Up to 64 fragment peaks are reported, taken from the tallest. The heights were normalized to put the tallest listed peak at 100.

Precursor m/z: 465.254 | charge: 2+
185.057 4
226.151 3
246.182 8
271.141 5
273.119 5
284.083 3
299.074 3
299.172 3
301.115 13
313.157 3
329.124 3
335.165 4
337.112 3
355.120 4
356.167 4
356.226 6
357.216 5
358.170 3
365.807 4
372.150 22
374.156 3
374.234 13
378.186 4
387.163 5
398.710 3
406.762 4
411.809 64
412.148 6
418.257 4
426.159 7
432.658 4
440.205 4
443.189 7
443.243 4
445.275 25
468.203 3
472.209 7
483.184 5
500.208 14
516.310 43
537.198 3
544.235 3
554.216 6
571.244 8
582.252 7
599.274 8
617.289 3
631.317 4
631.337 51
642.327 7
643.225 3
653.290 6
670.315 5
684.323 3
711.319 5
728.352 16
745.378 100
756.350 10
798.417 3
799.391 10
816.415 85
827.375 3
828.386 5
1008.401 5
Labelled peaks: 246.182 y(2) +VK | 374.234 y(3) +Q | 445.275 y(4) +A | 516.310 y(5) +A | 631.337 y(6) +D | 745.378 y(7) +N | 816.415 y(8) +A | 299.172 b(3) +LAN | 684.323 b(7) | 356.226 y(3)-H2O | 357.216 y(3)-NH3 | 728.352 y(7)-NH3 | 798.417 y(8)-H2O | 799.391 y(8)-NH3 | 468.203 b(5)-NH3 | 271.141 int. AAQ | 301.115 int. AND | 372.150 int. ANDA
Peptide: LANDAAQVK 0.99
Modified residues: none
Backbone bonds with an ion: 7 of 8
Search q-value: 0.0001
Protein match: ATP binding cassette subfamily B member 1 (ABCB1, A0A3Q1MB23)
Protein's organism: Bos taurus
Observed mass: 928.493 Da

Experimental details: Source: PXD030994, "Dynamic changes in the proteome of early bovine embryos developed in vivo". The analysed material came from Bos taurus. Protein digestion was performed with trypsin. MS used: timsTOF Pro.